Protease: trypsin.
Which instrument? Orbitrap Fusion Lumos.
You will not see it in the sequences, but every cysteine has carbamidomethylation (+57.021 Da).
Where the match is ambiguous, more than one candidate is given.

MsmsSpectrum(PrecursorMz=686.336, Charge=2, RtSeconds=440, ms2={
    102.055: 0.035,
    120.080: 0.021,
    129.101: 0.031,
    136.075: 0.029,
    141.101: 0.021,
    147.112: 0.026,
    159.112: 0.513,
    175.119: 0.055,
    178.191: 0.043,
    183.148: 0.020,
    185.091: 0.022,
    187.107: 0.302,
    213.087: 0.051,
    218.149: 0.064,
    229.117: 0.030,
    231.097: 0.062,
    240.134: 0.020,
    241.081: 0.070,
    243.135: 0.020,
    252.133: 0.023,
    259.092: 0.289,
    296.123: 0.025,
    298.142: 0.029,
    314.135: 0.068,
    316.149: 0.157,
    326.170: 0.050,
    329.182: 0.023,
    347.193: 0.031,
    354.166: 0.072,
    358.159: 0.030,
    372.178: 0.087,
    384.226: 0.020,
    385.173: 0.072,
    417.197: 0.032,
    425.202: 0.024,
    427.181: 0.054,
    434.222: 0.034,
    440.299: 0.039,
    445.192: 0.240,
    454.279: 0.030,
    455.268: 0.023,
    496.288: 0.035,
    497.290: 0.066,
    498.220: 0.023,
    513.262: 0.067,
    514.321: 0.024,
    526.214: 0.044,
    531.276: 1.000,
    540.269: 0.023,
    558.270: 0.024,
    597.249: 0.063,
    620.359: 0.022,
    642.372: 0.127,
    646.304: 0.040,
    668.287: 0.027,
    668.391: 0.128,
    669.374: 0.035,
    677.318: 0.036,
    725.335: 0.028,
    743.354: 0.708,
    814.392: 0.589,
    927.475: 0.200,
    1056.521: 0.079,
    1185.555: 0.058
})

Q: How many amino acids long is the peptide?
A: 13 residues long.

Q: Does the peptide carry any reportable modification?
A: No, nothing to report.

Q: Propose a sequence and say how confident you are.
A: SVEEIAPDPSEAK
Conf.: secure, 99%

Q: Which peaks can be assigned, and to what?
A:
  147.112 y1
  218.149 y2
  347.193 y3
  434.222 y4
  531.276 y5
  646.304 y6
  743.354 y7
  372.178 y7^2
  814.392 y8
  927.475 y9
  1056.521 y10
  1185.555 y11
  187.107 b2
  316.149 b3
  445.192 b4
  558.270 b5
  129.101 y1-H2O
  329.182 y3-H2O
  417.197 y4-NH3
  513.262 y5-H2O
  298.142 b3-H2O
  427.181 b4-H2O
  540.269 b5-H2O
  159.112 a2
  185.091 internal PS
  213.087 internal PD
  229.117 internal VE
  231.097 internal EE-CO
  241.081 internal EE-H2O
  243.135 internal EI
  259.092 internal EE
  296.123 internal PSE-H2O
  314.135 internal PSE
  358.159 internal VEE
  385.173 internal PSEA
  526.214 internal PDPSE
  597.249 internal PDPSEA
  102.055 immonium E

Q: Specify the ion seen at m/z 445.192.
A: Ion: b4. m/z: 445.192. Corresponds to the first 4 residues (SVEE), charge 1+.

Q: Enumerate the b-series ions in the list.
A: b2, b3, b4 and b5.

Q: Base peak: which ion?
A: The peak at m/z 531.276 belongs to y5, i.e. the last 5 residues (PSEAK), charge 1+.